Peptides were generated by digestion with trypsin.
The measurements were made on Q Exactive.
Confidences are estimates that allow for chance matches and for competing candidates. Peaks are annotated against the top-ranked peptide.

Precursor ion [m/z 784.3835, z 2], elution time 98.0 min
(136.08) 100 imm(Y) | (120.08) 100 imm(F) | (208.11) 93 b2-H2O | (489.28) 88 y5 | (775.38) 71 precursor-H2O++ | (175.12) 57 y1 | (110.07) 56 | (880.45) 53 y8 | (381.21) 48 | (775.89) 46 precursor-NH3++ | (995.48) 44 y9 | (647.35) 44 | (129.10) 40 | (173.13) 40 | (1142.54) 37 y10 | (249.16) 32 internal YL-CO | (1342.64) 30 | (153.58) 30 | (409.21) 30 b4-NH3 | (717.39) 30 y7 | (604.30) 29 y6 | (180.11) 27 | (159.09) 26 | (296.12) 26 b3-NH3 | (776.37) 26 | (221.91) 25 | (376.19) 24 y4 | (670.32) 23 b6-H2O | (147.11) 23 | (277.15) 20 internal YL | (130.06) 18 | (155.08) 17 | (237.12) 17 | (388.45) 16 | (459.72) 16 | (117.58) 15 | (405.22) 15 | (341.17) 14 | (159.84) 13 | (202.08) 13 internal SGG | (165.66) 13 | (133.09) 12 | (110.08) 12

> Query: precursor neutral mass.
1566.752 Da, the result of (m/z minus 1.00728) times 2.

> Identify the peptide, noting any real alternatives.
QPSLFDYLDLSGGR [90%]